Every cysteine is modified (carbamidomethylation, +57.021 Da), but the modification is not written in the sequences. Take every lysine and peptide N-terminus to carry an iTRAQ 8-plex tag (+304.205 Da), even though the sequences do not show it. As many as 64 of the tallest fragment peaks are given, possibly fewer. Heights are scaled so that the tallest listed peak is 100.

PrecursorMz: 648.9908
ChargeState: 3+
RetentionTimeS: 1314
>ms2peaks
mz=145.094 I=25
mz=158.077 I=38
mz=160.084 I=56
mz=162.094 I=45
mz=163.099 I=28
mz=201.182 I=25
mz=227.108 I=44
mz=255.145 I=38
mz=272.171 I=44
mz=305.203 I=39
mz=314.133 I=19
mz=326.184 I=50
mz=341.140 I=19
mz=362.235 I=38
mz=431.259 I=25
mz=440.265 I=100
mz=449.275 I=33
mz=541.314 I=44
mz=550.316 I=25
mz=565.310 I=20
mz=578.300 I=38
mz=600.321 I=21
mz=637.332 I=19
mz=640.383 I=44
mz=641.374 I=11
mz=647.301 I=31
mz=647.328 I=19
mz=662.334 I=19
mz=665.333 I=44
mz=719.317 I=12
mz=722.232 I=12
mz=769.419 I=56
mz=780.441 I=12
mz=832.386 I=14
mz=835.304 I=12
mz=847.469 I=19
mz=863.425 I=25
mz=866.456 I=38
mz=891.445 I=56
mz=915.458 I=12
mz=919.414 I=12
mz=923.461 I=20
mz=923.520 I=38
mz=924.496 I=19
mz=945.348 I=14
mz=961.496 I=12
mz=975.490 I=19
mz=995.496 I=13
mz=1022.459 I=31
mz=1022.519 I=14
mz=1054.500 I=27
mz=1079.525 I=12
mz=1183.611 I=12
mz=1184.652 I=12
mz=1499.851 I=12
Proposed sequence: GSESPEMGPEVTPAPR
Reliability: almost certain
Modifications: only the fixed ones
Calculated monoisotopic mass: 1943.9565 Da
Precursor error: -3.1 ppm
Share of listed intensity explained: 46%
Source protein: RFX-type winged-helix domain-containing protein (RFX5, A0ABI7Z5I6)
Species: Felis catus
Residues whose order the peaks leave open: S2-E3, P5-E6, P13-A14, P15-R16
Annotation: 255.145 -> y2-NH3+; 272.171 -> y2+; 314.133 -> internal ESP; 326.184 -> y3-NH3+; 362.235 -> b1+; 431.259 -> b2-H2O+; 440.265 -> y4+; 541.314 -> y5+; 550.316 -> a3+; 578.300 -> b3+; 640.383 -> y6+; 647.328 -> b4-H2O+; 665.333 -> b4+; 769.419 -> y7+; 866.456 -> y8+; 891.445 -> b6+; 1022.459 -> b7+

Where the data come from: Sample origin: Felis catus. The protein sample was treated with trypsin for digestion. Tandem mass spectra were obtained on TripleTOF 5600.